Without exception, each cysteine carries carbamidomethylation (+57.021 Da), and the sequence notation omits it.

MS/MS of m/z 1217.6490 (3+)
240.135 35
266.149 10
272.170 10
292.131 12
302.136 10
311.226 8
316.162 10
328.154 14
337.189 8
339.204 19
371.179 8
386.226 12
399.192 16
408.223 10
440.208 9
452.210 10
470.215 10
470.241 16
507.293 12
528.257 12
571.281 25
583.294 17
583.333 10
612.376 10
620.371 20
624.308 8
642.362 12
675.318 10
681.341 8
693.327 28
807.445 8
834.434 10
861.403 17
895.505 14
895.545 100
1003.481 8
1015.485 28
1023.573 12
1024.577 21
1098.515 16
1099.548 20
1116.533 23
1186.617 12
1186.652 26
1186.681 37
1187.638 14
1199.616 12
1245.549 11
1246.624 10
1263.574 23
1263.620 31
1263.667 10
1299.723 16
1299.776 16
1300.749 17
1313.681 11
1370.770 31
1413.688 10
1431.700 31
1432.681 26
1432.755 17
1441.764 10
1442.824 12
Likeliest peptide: LPCLSPPSYTFPAPAAVIPTEAAIYQPSVILNPR, probability 90%
Formula: C170H264N40O47S
Precursor mass error: +0.9 ppm
Matched intensity: 44%
From protein: Epithelial splicing regulatory protein 1 (ESRP1, Q6NXG1)
Residues: 549-582
Taxon: Homo sapiens
Observed mass: 3649.925 Da
Annotation: 240.14 [int. APA]; 266.15 [int. PAP]; 272.17 [y2]; 316.16 [int. FPA]; 371.18 [b3]; 408.22 [int. PAPAA]; 507.29 [int. PAPAAV]; 571.28 [b5]; 612.38 [y5]; 834.43 [b8-H2O]; 895.55 [y8]; 1015.49 [b9]; 1023.57 [y9]; 1098.52 [b10-H2O]; 1116.53 [b10]; 1186.65 [y10]; 1263.62 [b11]; 1299.72 [y11]; 1370.77 [y12]; 1413.69 [b13-H2O]; 1431.70 [b13]

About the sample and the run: Taxonomy: Homo sapiens. Recorded for this sample: material: induced pluripotent stem cells; strain: 32R1-P32. Proteins were subjected to digestion with trypsin. Acquisition instrument: TripleTOF 5600.